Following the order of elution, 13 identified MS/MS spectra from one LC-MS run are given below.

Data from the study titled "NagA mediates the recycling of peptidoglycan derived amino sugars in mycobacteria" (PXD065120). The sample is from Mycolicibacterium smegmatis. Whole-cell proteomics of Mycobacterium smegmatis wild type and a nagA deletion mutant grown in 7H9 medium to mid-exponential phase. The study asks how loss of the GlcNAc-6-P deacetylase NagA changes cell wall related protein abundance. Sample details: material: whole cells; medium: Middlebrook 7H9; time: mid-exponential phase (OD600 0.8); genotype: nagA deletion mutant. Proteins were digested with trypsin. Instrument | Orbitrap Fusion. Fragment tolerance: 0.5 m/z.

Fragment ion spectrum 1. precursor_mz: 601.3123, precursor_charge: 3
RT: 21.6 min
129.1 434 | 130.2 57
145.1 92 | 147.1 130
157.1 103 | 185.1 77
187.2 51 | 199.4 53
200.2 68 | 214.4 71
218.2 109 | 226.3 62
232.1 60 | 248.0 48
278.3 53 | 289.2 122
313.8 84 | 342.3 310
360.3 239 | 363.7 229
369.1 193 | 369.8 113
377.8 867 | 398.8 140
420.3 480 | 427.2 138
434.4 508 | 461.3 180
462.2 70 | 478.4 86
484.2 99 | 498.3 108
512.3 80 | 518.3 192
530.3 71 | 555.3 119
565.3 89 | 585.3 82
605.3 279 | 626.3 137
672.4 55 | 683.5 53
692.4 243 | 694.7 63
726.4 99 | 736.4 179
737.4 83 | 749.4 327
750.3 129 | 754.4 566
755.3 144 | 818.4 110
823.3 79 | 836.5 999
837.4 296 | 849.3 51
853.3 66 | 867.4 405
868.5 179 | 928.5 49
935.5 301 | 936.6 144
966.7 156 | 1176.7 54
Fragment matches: 147.1 y1 +K | 218.2 y2 +A | 289.2 y3 +A | 145.1 y3^2 | 360.3 y4 +A | 461.3 y5 +T | 518.3 y6 +G | 605.3 y7 +S | 692.4 y8 +S | 749.4 y9 +G | 836.5 y10 +S | 935.5 y11 +V | 1176.7 y14 +GAI | 555.3 b5 | 278.3 b5^2 | 626.3 b6 +A | 313.8 b6^2 | 683.5 b7 +G | 754.4 b8 +A | 377.8 b8^2 | 867.4 b9 +I | 434.4 b9^2 | 966.7 b10 +V | 484.2 b10^2 | 129.1 y1-H2O | 200.2 y2-H2O | 818.4 y10-H2O | 736.4 b8-H2O | 726.4 a8 | 342.3 b7^2 or y4-H2O | 462.2 y5 isotope | 750.3 y9 isotope | 755.3 b8 isotope | 868.5 b9 isotope | 936.6 y11 isotope
Proposed peptides:
- KTMGHAGAIVSGSSGTAAAK - 0.99

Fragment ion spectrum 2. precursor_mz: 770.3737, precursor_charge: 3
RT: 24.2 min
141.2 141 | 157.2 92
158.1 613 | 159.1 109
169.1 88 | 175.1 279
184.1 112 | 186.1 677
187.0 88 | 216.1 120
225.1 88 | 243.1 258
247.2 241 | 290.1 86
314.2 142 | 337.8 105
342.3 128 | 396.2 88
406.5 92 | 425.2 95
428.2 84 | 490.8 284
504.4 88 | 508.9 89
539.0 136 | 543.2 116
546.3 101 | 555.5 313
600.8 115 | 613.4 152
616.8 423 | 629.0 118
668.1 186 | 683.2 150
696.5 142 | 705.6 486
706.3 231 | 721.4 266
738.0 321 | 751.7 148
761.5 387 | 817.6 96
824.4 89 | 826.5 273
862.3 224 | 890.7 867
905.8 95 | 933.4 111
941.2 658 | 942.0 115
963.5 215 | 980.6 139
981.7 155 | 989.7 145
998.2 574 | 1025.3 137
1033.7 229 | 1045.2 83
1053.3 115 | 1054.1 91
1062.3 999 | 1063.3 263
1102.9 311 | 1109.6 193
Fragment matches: 175.1 y1 +R | 683.2 y6 | 342.3 y6^2 | 980.6 y9 +PAE | 490.8 y9^2 | 1109.6 y10 +E | 555.5 y10^2 | 705.6 y13^2 +GQD | 826.5 y15^2 +NQ | 862.3 y16^2 +A | 941.2 y18^2 +TG | 998.2 y19^2 +N | 1033.7 y20^2 +A | 1062.3 y21^2 +G | 186.1 b2 +NA | 243.1 b3 +G | 314.2 b4 +A | 428.2 b5 +N | 157.2 y1-H2O | 963.5 y9-NH3 | 169.1 b2-NH3 | 225.1 b3-H2O | 158.1 a2 | 890.7 y17^2 or b19^2
Proposed peptides:
- NAGANTGANQGQDEPAEGPVVRR as its M+1 isotope - 0.99

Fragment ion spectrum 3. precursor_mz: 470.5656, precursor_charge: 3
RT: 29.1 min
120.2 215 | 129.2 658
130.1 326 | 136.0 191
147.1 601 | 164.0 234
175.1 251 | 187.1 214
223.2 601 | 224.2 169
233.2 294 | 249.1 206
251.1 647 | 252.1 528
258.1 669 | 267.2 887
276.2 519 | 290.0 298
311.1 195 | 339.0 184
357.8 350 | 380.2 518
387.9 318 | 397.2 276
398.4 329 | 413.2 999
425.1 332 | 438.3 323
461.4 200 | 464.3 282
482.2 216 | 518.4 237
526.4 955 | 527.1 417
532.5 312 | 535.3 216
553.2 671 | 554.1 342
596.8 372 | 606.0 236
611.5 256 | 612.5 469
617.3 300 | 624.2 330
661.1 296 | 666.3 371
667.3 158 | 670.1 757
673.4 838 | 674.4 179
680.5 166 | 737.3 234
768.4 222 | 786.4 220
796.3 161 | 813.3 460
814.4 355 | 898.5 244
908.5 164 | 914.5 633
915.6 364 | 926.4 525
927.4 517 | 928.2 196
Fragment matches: 147.1 y1 +K | 276.2 y2 +E | 413.2 y3 +H | 673.4 y5 +FL | 786.4 y6 +I | 914.5 y8 +GA | 612.5 y11^2 +GDH | 670.1 y12^2 +N(deam) | 187.1 b2 +AN(deam) | 249.1 b5^2 +GDH | 553.2 b6 +G | 624.2 b7 +A | 737.3 b8 +I | 768.4 y6-H2O | 661.1 y12-H2O^2 | 526.4 y4 or y9^2 | 120.2 imm F | 674.4 y5 isotope | 915.6 y8 isotope
Proposed peptides:
- AN(deam)GDHGAIFLHEK - 0.98

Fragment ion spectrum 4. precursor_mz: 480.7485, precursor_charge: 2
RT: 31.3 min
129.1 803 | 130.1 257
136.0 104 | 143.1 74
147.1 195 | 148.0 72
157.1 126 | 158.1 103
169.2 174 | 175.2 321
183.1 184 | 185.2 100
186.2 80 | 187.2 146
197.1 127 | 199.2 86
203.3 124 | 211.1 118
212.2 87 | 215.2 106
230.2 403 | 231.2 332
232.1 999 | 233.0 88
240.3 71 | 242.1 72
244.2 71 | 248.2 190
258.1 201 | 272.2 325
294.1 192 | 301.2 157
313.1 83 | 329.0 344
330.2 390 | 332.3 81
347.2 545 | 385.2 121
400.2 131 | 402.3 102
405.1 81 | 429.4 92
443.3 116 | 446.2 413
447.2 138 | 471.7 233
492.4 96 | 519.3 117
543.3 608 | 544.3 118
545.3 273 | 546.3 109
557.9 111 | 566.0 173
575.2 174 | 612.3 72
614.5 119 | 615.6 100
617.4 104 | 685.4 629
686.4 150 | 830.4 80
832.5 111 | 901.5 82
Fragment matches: 175.2 y1 +R | 232.1 y2 +G | 446.2 y4 +VN(deam) | 543.3 y5 +P | 272.2 y5^2 | 685.4 y7 +AA | 832.5 y8 +F | 157.1 y1-H2O | 258.1 b2-H2O | 400.2 b4-H2O | 248.2 a2 | 330.2 b3-NH3 or y3-NH3 | 347.2 y3 or b3 | 614.5 y6 or b6 | 471.7 parent-H2O^2 | 447.2 y4 isotope | 544.3 y5 isotope | 686.4 y7 isotope
Proposed peptides:
- QFAAPVN(deam)GR - 0.90

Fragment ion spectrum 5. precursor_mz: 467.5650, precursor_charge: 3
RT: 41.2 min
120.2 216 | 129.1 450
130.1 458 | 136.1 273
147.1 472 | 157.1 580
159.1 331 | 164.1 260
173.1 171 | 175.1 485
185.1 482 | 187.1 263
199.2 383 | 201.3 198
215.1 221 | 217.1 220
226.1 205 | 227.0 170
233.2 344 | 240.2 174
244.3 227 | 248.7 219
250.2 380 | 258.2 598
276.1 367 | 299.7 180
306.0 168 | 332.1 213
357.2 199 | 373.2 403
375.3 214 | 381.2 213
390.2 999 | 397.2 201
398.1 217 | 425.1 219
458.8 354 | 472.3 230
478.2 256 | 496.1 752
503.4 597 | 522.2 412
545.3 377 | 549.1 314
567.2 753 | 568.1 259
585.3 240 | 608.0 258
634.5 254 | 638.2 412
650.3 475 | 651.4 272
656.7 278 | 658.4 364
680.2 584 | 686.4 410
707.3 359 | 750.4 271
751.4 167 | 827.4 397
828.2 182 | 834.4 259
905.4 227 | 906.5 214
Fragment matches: 147.1 y1 +K | 276.1 y2 +E | 390.2 y3 +N | 503.4 y4 +L | 650.3 y5 +F | 834.4 y7 +AI | 905.4 y8 +A | 522.2 y9^2 +H | 608.0 y11^2 +GD | 187.1 b2 +AN(deam) | 496.1 b5 +GDH | 248.7 b5^2 | 567.2 b6 +A | 638.2 b7 +A | 129.1 y1-H2O | 226.1 b3-H2O | 478.2 b5-H2O | 159.1 a2 | 120.2 imm F | 568.1 b6 isotope
Proposed peptides:
- AN(deam)GDHAAIFLNEK - 0.98

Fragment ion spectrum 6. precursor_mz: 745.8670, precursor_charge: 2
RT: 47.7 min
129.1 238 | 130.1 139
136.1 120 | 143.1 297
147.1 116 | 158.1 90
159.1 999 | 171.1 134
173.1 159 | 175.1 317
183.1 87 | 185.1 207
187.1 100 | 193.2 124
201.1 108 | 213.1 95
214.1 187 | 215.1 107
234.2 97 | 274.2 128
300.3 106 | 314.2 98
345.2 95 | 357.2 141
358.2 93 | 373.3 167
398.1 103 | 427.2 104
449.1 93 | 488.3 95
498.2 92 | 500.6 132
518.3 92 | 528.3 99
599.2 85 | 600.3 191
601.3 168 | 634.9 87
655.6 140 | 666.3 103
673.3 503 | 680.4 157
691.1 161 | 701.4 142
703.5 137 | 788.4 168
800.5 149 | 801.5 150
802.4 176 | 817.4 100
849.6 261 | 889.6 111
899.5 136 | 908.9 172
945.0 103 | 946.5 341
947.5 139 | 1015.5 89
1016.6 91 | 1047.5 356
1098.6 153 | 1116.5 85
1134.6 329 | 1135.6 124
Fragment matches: 175.1 y1 +R | 274.2 y2 +V | 373.3 y3 +V | 488.3 y4 +D | 673.3 y6 +GQ | 788.4 y7 +N(deam) | 889.6 y8 +T | 946.5 y9 +G | 1047.5 y10 +T | 1134.6 y11 +S | 171.1 b2 +AV | 357.2 b3 +W | 703.5 b7 | 143.1 a2 | 159.1 imm W | 947.5 y9 isotope | 1135.6 y11 isotope
Proposed peptides:
- AVWSTGTN(deam)GQDVVR - 0.98

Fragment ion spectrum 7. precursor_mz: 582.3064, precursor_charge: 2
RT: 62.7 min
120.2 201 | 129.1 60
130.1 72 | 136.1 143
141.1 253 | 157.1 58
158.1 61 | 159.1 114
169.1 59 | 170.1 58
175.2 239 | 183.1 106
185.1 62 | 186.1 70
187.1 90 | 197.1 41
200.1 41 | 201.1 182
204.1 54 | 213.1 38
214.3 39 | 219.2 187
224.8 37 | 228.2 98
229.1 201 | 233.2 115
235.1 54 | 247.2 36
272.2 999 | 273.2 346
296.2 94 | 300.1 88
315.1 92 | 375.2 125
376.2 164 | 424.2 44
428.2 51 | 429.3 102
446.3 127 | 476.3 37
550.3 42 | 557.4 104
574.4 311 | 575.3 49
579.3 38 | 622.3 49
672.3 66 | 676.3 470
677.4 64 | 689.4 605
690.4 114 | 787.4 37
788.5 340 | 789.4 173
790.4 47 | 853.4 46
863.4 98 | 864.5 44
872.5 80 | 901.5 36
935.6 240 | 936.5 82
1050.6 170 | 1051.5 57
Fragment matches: 175.2 y1 +R | 375.2 y3 +SL | 446.3 y4 +A | 574.4 y5 +Q | 689.4 y6 +D | 788.5 y7 +V | 935.6 y8 +F | 1050.6 y9 +D | 229.1 b2 +LD | 376.2 b3 +F | 789.4 b7 | 157.1 y1-H2O | 158.1 y1-NH3 | 429.3 y4-NH3 | 557.4 y5-NH3 | 672.3 y6-NH3 | 201.1 a2 | 120.2 imm F | 575.3 y5 isotope | 690.4 y6 isotope | 790.4 b7 isotope | 936.5 y8 isotope | 1051.5 y9 isotope
Proposed peptides:
- LDFVDQASLR - 0.99

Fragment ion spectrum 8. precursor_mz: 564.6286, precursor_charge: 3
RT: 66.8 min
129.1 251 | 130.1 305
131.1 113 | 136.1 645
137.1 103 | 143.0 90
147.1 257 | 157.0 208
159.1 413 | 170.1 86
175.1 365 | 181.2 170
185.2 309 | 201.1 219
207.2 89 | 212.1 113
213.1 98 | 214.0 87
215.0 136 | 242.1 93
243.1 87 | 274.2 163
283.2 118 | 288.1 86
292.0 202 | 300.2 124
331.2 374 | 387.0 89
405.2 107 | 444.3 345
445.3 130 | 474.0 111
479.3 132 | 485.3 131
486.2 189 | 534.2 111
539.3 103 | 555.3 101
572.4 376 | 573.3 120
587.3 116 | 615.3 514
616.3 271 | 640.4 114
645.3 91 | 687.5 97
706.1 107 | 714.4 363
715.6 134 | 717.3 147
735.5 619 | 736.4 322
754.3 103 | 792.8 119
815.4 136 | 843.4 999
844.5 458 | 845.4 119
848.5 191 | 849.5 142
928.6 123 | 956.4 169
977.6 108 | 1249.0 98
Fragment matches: 175.1 y1 +R | 274.2 y2 +V | 331.2 y3 +G | 444.3 y4 +I | 572.4 y5 +Q | 735.5 y6 +Y | 848.5 y7 +I | 977.6 y8 +E | 387.0 b3 +RDD | 486.2 b4 +V | 615.3 b5 +E | 714.4 b6 +V | 843.4 b7 +E | 956.4 b8 +I | 555.3 y5-NH3 | 129.1 a1 | 587.3 a5 | 136.1 imm Y | 445.3 y4 isotope | 573.3 y5 isotope | 616.3 b5 isotope | 715.6 b6 isotope | 736.4 y6 isotope | 844.5 b7 isotope
Proposed peptides:
- RDDVEVEIYQIGVR as its M+1 isotope - 0.99

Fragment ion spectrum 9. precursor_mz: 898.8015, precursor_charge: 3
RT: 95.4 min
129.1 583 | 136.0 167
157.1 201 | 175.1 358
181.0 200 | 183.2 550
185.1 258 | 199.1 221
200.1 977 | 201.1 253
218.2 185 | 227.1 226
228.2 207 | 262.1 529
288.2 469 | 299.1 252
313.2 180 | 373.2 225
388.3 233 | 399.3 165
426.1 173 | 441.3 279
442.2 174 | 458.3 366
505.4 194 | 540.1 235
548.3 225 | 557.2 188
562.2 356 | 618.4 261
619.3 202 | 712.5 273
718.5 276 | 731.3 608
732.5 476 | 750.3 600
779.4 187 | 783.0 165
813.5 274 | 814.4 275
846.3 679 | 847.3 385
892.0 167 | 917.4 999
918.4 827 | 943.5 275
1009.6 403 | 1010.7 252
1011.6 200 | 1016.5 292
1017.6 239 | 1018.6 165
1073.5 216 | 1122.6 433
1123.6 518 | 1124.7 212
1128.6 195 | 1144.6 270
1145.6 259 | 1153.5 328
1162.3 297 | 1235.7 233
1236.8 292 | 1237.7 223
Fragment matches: 175.1 y1 +R | 458.3 y3 +PW | 731.3 y6 +GSE | 846.3 y7 +N(deam) | 917.4 y8 +A | 1016.5 y9 +V | 1144.6 y11 +GA | 185.1 b2 +IA | 288.2 b5^2 +INY | 712.5 b6 +H | 813.5 b7 +T | 1009.6 b9 +PV | 505.4 b9^2 | 1122.6 b10 +I | 1235.7 b11 +I | 618.4 b11^2 | 718.5 b13^2 +LS | 441.3 y3-NH3 | 557.2 b5-H2O | 157.1 a2 or y1-H2O | 136.0 imm Y | 847.3 y7 isotope | 1010.7 b9 isotope | 1017.6 y9 isotope
Proposed peptides:
- IAINYHTPVIILSDGAVAN(deam)GSEPWR - 0.95

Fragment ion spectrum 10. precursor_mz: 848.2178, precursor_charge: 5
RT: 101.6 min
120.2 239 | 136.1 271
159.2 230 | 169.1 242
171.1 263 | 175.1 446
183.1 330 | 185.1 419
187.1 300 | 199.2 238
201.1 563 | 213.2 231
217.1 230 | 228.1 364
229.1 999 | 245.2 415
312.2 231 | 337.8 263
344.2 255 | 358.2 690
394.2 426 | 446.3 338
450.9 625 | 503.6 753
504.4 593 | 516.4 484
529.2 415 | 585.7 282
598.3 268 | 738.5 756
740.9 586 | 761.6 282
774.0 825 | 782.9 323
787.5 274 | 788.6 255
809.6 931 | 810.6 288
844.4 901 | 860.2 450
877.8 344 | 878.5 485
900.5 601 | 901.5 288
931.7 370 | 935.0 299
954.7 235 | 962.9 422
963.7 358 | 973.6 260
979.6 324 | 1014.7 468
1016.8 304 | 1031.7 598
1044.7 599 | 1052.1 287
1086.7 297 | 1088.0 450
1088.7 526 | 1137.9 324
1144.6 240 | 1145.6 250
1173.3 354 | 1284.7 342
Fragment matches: 175.1 y1 +R | 187.1 y3^2 +VV | 446.3 y8^2 | 738.5 y13^2 | 774.0 y14^2 +A | 935.0 y17^2 +LHA | 1044.7 y19^2 +YG | 1088.0 y20^2 +S | 1137.9 y21^2 +V | 1173.3 y22^2 +A | 1014.7 y28^3 | 229.1 b2 +ID | 358.2 b3 +E | 598.3 b10^2 | 1031.7 b18^2 | 201.1 a2 | 136.1 imm Y | 159.2 imm W
Proposed peptides:
- IDEVEYDPAYHELMSVAVSYGLHAAPWADDRPGAHVVR as its M+1 isotope - 0.90

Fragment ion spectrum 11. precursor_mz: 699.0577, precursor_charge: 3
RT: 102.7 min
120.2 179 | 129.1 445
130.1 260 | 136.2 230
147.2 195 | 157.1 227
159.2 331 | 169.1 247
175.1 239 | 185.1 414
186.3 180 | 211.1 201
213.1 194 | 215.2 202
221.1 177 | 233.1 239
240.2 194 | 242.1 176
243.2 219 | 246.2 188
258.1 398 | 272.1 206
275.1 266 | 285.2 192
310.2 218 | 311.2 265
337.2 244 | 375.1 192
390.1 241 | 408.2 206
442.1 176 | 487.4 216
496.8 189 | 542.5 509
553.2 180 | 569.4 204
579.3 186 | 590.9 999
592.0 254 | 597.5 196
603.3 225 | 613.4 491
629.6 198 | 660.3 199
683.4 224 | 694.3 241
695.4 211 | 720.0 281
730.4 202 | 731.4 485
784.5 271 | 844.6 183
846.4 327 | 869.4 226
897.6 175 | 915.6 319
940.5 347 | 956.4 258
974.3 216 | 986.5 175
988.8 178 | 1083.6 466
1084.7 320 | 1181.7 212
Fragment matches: 147.2 y1 +K | 275.1 y2 +Q | 487.4 y4 +LV | 731.4 y6 +ED | 844.6 y7 +L | 915.6 y8 +A | 986.5 y9 +A | 1083.6 y10 +P | 542.5 y10^2 | 590.9 y11^2 +P | 213.1 b2 +LV | 730.4 b7 | 129.1 y1-H2O | 258.1 y2-NH3 | 784.5 b8-NH3 | 185.1 a2 | 897.6 y8-H2O or b9-NH3 | 120.2 imm F | 1084.7 y10 isotope
Proposed peptides:
- LVFNQAGALPPAALEDLVQK as its M+1 isotope - 0.98

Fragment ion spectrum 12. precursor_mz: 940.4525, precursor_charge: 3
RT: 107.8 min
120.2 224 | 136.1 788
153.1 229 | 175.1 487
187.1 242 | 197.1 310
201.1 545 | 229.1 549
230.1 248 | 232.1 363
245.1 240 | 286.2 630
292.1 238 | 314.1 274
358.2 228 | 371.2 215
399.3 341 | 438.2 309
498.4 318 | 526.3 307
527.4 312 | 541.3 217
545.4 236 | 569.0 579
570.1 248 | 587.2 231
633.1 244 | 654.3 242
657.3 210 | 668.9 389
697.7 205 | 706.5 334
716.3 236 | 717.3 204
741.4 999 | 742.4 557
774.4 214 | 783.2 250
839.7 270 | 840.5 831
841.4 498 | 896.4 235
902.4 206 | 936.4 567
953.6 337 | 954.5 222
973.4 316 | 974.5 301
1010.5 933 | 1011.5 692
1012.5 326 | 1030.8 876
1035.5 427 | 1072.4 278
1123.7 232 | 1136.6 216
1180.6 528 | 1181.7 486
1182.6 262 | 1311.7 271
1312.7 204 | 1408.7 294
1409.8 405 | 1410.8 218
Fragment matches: 175.1 y1 +R | 232.1 y2 +G | 526.3 y4 +FF | 654.3 y5 +Q | 741.4 y6 +S | 371.2 y6^2 | 840.5 y7 +V | 953.6 y8 +L | 1010.5 y9 +G | 1123.7 y10 +L | 1180.6 y11 +G | 1311.7 y12 +M | 1408.7 y13 +P | 774.4 b7 | 902.4 b8 +Q | 973.4 b9 +A | 1136.6 b10 +Y | 569.0 b10^2 | 633.1 b11^2 +Q | 706.5 b12^2 +F | 229.1 b2-H2O | 896.4 b16-H2O^2 | 120.2 imm F | 136.1 imm Y | 742.4 y6 isotope | 841.4 y7 isotope | 954.5 y8 isotope | 1011.5 y9 isotope | 1181.7 y11 isotope | 1312.7 y12 isotope
Proposed peptides:
- VFAM(ox)HN(deam)GQAYQFPMGLGLVSQFFGR - 0.90

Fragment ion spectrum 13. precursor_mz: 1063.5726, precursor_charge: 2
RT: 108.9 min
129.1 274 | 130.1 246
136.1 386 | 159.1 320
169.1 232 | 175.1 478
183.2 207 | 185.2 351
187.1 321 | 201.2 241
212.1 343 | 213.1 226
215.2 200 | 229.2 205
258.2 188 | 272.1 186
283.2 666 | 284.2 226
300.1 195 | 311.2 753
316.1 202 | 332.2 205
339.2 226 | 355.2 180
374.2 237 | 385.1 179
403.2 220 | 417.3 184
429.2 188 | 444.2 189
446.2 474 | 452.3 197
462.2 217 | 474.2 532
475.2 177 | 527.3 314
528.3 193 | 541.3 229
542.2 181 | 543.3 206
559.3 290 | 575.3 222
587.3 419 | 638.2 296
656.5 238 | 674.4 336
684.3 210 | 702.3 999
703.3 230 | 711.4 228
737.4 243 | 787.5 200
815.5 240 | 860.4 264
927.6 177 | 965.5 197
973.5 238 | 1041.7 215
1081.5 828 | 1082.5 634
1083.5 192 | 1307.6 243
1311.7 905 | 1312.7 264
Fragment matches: 462.2 y4 | 575.3 y5 +I | 674.4 y6 +V | 860.4 y8 +GE | 973.5 y9 +L | 1311.7 y13 | 656.5 y13^2 | 212.1 b3 +PGG | 311.2 b4 +V | 474.2 b5 +Y | 587.3 b6 +L | 702.3 b7 +D | 815.5 b8 +I | 129.1 y1-H2O | 258.2 y2-H2O | 444.2 y4-H2O | 684.3 b7-H2O | 965.5 b10-H2O | 283.2 a4 | 446.2 a5 | 559.3 a6 | 787.5 a8 | 136.1 imm Y | 475.2 b5 isotope | 703.3 b7 isotope | 1312.7 y13 isotope
Proposed peptides:
- PGGVYLDIPAAVLGEVIDAEK - 0.99